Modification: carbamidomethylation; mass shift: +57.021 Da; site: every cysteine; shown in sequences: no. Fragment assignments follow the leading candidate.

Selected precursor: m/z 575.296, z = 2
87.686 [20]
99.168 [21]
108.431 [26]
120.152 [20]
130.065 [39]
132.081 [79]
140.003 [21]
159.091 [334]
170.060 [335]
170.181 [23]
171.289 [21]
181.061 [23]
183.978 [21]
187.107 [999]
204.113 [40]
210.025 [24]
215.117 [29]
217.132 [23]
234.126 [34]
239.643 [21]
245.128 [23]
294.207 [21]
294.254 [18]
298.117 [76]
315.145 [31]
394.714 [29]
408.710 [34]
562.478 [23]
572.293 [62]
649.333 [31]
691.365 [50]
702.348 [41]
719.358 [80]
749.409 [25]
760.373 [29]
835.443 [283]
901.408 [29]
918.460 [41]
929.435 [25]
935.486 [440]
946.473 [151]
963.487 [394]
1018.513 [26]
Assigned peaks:
y2 +PA 187.107
y7 835.443
b2 +WQ 315.145
b4 +TR 572.293
b5 +F 719.358
b6(2+) +P 408.710
b7 +F 963.487
b2-NH3 298.117
a5 691.365
a7 935.486
int. FP-CO 217.132
int. FP 245.128
Imm-W 159.091
Peptide: WQTRFPFPA
Posterior probability: 0.99
Modified residues: none; Chemical formula: C57H76N14O12; Share of listed intensity explained: 69%; Bond coverage: 5 of 8; Measured neutral mass: 1148.577 Da; Order not shown by the fragments: W1-Q2, T3-R4, P8-A9

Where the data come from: The study covers Leishmania tarentolae and Trypanosoma cruzi cruzi. Cleavage enzyme: trypsin. Mass spectrometer used: Q Exactive.